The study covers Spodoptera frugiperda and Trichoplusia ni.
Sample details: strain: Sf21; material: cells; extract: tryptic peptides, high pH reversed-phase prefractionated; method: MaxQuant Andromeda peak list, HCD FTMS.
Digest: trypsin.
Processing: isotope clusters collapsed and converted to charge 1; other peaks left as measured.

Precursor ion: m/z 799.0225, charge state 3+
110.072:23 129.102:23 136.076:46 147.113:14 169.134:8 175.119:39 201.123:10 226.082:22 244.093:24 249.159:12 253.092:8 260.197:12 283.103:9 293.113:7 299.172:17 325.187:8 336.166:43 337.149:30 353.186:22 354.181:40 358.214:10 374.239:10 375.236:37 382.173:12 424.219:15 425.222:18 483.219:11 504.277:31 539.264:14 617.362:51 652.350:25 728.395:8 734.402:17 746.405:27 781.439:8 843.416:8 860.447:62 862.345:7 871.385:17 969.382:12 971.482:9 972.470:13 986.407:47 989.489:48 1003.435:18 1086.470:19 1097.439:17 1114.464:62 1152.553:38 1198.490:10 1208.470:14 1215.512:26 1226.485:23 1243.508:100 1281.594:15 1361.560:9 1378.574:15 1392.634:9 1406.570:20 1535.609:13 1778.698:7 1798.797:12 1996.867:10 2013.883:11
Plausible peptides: {"[Gln->pyro-Glu]-QNGVTNHHDQEYENELETVR": "very high"}
Chemical formula: C99H147N31O39
Monoisotopic mass: 2394.0472 Da
Precursor error: -0.7 ppm
Bond coverage: 16 of 19
Measured neutral mass: 2394.046 Da
Order not fixed by the main ion series: Q1-N2, T18-V19
Assignments:
110.072 23 imm H
129.102 23 ?
136.076 46 imm Y
147.113 14 ?
169.134 8 ?
175.119 39 y1
201.123 10 int. VT
226.082 22 b2
244.093 24 int. DQ
249.159 12 ?
253.092 8 int. HD
260.197 12 ?
283.103 9 b3
293.113 7 int. EY
299.172 17 ?
325.187 8 ?
336.166 43 ?
337.149 30 ?
353.186 22 ?
354.181 40 ?
358.214 10 ?
374.239 10 ?
375.236 37 y3
382.173 12 b4
424.219 15 ?
425.222 18 ?
483.219 11 b5
504.277 31 y4
539.264 14 ?
617.362 51 y5
652.350 25 ?
728.395 8 y6-H2O
734.402 17 ?
746.405 27 y6
781.439 8 ?
843.416 8 y7-NH3
860.447 62 y7
862.345 7 ?
871.385 17 b8
969.382 12 b9-NH3
971.482 9 y8-H2O
972.470 13 y8-NH3
986.407 47 b9
989.489 48 y8
1003.435 18 ?
1086.470 19 a10
1097.439 17 b10-NH3
1114.464 62 b10
1152.553 38 y9
1198.490 10 ?
1208.470 14 ?
1215.512 26 a11
1226.485 23 b11-NH3
1243.508 100 b11
1281.594 15 y10
1361.560 9 ?
1378.574 15 a12
1392.634 9 y11-NH3
1406.570 20 b12
1535.609 13 b13
1778.698 7 b15
1798.797 12 y14
1996.867 10 y16-NH3
2013.883 11 y16